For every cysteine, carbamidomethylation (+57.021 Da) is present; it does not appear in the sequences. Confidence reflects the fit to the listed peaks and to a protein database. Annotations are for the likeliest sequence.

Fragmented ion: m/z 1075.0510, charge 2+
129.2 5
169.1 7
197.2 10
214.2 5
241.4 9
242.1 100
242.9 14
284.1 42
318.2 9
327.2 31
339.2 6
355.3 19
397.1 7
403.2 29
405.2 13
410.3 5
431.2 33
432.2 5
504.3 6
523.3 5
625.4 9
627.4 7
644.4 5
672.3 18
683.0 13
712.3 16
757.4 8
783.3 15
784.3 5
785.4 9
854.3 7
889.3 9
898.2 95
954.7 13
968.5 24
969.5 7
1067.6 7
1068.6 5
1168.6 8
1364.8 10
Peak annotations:
a3	214.2
b3	242.1
y4	318.2
a4	327.2
b4	355.3
y5	405.2
b6	523.3
y7	625.4
y15²⁺	683.0
y8	712.3
a8	757.4
y9	783.3
y9 iso1	784.3
b8	785.4
y10	854.3
y19²⁺	898.2
y20²⁺	954.7
y11	968.5
y11 iso1	969.5
y12	1067.6
y12 iso1	1068.6
y13	1168.6
y15	1364.8
Plausible peptides: {"AGIIPADFPVTVNAASGYSGGGK": "confident, 99%"}
Theoretical neutral mass: 2148.0851 Da | Matched intensity: 67% | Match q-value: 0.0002 | Observed mass: 2148.087 Da

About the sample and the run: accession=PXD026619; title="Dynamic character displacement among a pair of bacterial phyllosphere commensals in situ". Species listed for the study: Rhizobium sp. Leaf68 and Sphingomonas sp. Leaf257. Proteolytic enzyme: trypsin. The peptide ions were fragmented by HCD; the mass spectrometer was Orbitrap Fusion. Expect fragment mass errors of up to 0.5 m/z.